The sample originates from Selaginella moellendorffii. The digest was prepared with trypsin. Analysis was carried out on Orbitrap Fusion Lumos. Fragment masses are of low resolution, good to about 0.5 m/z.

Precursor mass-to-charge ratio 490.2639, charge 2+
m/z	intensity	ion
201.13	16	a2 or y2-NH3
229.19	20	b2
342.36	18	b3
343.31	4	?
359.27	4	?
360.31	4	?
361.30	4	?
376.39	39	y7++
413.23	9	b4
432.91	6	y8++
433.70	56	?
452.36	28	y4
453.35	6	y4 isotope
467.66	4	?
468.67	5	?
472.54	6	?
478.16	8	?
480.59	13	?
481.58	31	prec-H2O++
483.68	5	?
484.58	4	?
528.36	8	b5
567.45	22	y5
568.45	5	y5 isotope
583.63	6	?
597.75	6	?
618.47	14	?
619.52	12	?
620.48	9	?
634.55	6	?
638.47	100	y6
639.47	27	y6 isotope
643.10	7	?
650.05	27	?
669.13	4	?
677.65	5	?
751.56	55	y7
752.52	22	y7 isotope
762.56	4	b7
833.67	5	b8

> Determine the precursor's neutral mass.
With 1.00728 as the proton mass, (m/z − 1.00728) × 2 = 978.513 Da.

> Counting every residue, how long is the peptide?
Residue count: 9.

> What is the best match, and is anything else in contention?
DLIADPHAK
Est. probability: 99%

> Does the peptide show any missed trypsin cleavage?
Zero.